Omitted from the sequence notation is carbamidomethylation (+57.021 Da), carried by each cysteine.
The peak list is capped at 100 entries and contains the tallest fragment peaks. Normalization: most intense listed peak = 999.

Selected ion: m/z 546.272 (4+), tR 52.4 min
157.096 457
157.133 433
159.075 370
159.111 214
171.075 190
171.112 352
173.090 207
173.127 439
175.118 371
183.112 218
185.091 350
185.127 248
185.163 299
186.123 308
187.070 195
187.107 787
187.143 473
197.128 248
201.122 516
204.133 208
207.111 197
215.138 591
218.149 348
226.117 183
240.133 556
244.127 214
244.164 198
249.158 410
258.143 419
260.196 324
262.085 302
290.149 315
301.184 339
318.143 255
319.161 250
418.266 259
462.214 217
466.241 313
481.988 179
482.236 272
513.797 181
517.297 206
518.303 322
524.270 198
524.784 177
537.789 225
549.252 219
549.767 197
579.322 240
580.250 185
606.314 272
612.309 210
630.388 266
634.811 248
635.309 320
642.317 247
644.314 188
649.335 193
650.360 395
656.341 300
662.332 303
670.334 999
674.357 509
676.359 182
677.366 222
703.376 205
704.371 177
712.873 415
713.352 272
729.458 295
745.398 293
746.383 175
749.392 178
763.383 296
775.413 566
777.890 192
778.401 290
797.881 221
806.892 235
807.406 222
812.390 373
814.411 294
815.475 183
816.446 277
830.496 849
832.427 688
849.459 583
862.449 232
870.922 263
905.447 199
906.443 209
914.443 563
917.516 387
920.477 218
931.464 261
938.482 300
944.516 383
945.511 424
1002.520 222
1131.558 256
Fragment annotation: b2 (159.075), b3-H2O (240.133), y2-H2O (244.127), b3 (258.143), y3 (319.161), y8^2 (466.241), y19^4 (481.988), y19^4 isotope (482.236), y11^2 (634.811), y11^2 isotope (635.309), y19^3 (642.317), y6 (703.376), y13^2 (712.873), y14^2 (763.383), y15-H2O^2 (797.881), y15^2 (806.892), y7-H2O (814.411), y7 (832.427), y17^2 (870.922), y18-H2O^2 (905.447), b11 (914.443), y8 (931.464), y9 (1002.520), y10 (1131.558)
Call: ASVPSGASTGVHEAVELRDGDK
Match probability: 0.99
Theoretical neutral mass: 2181.0662 Da | Share of listed intensity explained: 24% | Bonds covered: 13 of 21 | Observed mass: 2181.059 Da

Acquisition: The peptides result from digestion with trypsin. The mass spectrometer used was Q Exactive Plus, with HCD as the fragmentation method.